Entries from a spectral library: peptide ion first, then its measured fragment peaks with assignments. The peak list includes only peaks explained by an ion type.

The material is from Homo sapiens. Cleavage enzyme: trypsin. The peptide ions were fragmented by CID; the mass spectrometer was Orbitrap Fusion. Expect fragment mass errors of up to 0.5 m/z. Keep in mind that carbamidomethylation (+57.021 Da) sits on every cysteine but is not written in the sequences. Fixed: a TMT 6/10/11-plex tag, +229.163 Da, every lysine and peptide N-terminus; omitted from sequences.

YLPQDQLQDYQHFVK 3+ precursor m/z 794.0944
m/z: 365.40 i: 0.05 annotation: a1
m/z: 376.41 i: 0.36 annotation: y1
m/z: 380.52 i: 0.23 annotation: y4^2
m/z: 393.35 i: 0.20 annotation: b1
m/z: 394.46 i: 0.07 annotation: b1 M+1
m/z: 475.45 i: 0.43 annotation: y2
m/z: 476.48 i: 0.10 annotation: y2 M+1
m/z: 478.41 i: 0.06 annotation: a2
m/z: 506.43 i: 0.56 annotation: b2
m/z: 507.46 i: 0.13 annotation: b2 M+1
m/z: 544.34 i: 0.08 annotation: b7^2
m/z: 583.35 i: 0.06 annotation: y7^2
m/z: 622.48 i: 0.67 annotation: y3
m/z: 623.54 i: 0.24 annotation: y3 M+1
m/z: 647.36 i: 0.05 annotation: y8^2
m/z: 703.91 i: 0.13 annotation: y9^2
m/z: 731.43 i: 0.18 annotation: b4
m/z: 759.33 i: 1.00 annotation: y4
m/z: 767.99 i: 0.44 annotation: y10^2
m/z: 825.34 i: 0.13 annotation: y11^2
m/z: 846.33 i: 0.41 annotation: b5
m/z: 847.51 i: 0.22 annotation: b5 M+1
m/z: 871.11 i: 0.10 annotation: b12-H2O^2
m/z: 880.34 i: 0.52 annotation: b12^2
m/z: 887.36 i: 0.12 annotation: y5
m/z: 888.46 i: 0.07 annotation: y5 M+1
m/z: 938.30 i: 0.64 annotation: y13^2
m/z: 946.63 i: 0.06 annotation: a6
m/z: 953.74 i: 0.45 annotation: b13^2
m/z: 1002.97 i: 0.19 annotation: b14^2
m/z: 1493.78 i: 0.05 annotation: b10
m/z: 1621.97 i: 0.12 annotation: b11
m/z: 1622.91 i: 0.12 annotation: b11 M+1
Confidence in the match: 99%

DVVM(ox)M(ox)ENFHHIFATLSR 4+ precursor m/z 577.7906
m/z: 375.21 i: 0.14 annotation: y3
m/z: 444.23 i: 0.30 annotation: b2
m/z: 445.29 i: 0.11 annotation: b2 M+1
m/z: 476.21 i: 0.30 annotation: y4
m/z: 543.34 i: 0.85 annotation: b3
m/z: 544.36 i: 0.27 annotation: b3 M+1
m/z: 671.90 i: 0.60 annotation: y11^2
m/z: 694.26 i: 0.71 annotation: y6
m/z: 736.62 i: 0.42 annotation: y12^2
m/z: 751.41 i: 1.00 annotation: b10^2
m/z: 807.46 i: 0.16 annotation: y7
Confidence in the match: 99%